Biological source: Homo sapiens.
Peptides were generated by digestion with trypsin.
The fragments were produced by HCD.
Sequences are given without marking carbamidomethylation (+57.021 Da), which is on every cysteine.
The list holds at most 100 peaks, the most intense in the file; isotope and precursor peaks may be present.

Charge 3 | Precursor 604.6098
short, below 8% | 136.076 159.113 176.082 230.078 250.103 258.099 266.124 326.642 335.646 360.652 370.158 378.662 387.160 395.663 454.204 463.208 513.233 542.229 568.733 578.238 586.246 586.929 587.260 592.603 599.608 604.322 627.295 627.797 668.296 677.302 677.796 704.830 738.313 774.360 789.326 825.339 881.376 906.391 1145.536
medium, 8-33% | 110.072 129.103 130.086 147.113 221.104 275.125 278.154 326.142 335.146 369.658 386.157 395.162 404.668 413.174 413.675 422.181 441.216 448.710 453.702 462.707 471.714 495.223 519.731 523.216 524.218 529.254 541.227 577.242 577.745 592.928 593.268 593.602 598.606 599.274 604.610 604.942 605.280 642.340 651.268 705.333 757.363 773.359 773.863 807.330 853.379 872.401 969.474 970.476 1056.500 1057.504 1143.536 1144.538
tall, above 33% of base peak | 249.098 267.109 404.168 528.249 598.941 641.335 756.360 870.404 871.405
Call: EHHHQSSVNN(+0.98)ISYMK
Confidence: confident
Mods: deamidation on N10 | From protein: Carbohydrate sulfotransferase 15 (CHST15, Q7LFX5) | Location: 133-147 | Residues the ladder does not order: E1-H2
What each peak is:
immonium H 110.072
y1-H2O 129.103
y1-NH3 130.086
immonium Y 136.076
y1 147.113
int(NN(+0.98)) 230.078
b2-H2O 249.098
b2-H2O iso1 250.103
int(HQ) 266.124
b2 267.109
int(HH) 275.125
y2 278.154
b5-H2O(2+) 326.142
b5-H2O(2+) iso1 326.642
b5(2+) 335.146
b5(2+) iso1 335.646
b6-H2O(2+) 369.658
b6-H2O(2+) iso1 370.158
b6(2+) 378.662
b3-H2O 386.157
b3-H2O iso1 387.160
b3 404.168
b7-H2O(2+) 413.174
b7-H2O(2+) iso1 413.675
b7(2+) 422.181
y3 441.216
b8-H2O(2+) 462.707
b8-H2O(2+) iso1 463.208
b8(2+) 471.714
a4 513.233
b9-H2O(2+) 519.731
b4-H2O 523.216
b4-H2O iso1 524.218
y4 528.249
y4 iso1 529.254
b4 541.227
b4 iso1 542.229
b10-H2O(2+) 577.242
b10-H2O(2+) iso1 577.745
b10(2+) 586.246
p-H2O(3+) 598.606
p-H2O(3+) iso1 598.941
p-H2O(3+) iso2 599.274
p-H2O(3+) iso3 599.608
p(3+) 604.610
p(3+) iso1 604.942
p(3+) iso2 605.280
y11-H2O(2+) 627.295
y11-H2O(2+) iso1 627.797
y5 641.335
y5 iso1 642.340
b12-H2O(2+) 677.302
b12-NH3(2+) 677.796
y12(2+) 704.830
y12(2+) iso1 705.333
b6-H2O 738.313
y6 756.360
y6 iso1 757.363
y13(2+) 773.359
y13(2+) iso1 773.863
y13(2+) iso2 774.360
b7-H2O 825.339
y7-NH3 853.379
y7 870.404
y7 iso1 871.405
y7 iso2 872.401
y8 969.474
y8 iso1 970.476
y9 1056.500
y9 iso1 1057.504
y10 1143.536
y10 iso1 1144.538
y10 iso2 1145.536